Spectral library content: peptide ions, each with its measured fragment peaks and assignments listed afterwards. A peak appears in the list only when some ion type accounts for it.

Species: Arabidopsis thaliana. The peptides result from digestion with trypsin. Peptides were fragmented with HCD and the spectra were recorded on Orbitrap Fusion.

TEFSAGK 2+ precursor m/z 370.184
74.060 59 a1+
84.081 17 Imm-K-NH3
120.080 38 Imm-F
129.102 35 y1-H2O+
147.112 21 y1+
203.103 100 a2+
204.134 78 y2+
231.095 23 b2+
275.171 49 y3+
362.206 46 y4+
509.268 39 y5+
Posterior probability: 99%

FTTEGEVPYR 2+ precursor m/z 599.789
120.081 48 Imm-F
175.119 8 y1+
185.092 7 TT-H2O internal
203.102 15 TT internal
221.128 45 a2+
231.112 21 b2-H2O+
249.123 19 b2+
321.155 2 y2-NH3+
332.160 15 b3-H2O+
338.181 3 y2+
417.163 3 TEGE internal
418.208 19 y3-NH3+
435.234 52 y3+
466.726 13 y8-H2O++
517.271 2 y4-NH3+
534.303 36 y4+
663.344 16 y5+
720.365 100 y6+
831.399 7 y7-H2O+
849.406 52 y7+
932.446 4 y8-H2O+
950.454 94 y8+
1051.500 18 y9+
Posterior probability: 99%

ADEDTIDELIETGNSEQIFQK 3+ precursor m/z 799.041
120.080 30 Imm-F
147.112 51 y1+
159.076 30 a2+
187.071 55 b2+
217.082 37 DT internal
245.077 62 DE internal
257.160 36 y2-H2O+
258.145 45 y2-NH3+
275.172 36 y2+
276.134 27 FQ internal
358.161 55 IDE internal
422.240 81 y3+
431.141 25 b4+
514.179 29 b5-H2O+
532.187 32 b5+
535.321 35 y4+
627.264 40 b6-H2O+
646.356 30 y5-NH3+
663.381 36 y5+
792.428 41 y6+
871.339 45 b8-H2O+
879.453 59 y7+
889.340 46 b8+
984.412 30 b9-H2O+
993.509 46 y8+
1002.421 53 b9+
1033.491 26 y9-NH3+
1050.522 100 y9+
1151.571 91 y10+
1262.602 31 y11-H2O+
1280.612 83 y11+
Posterior probability: 99%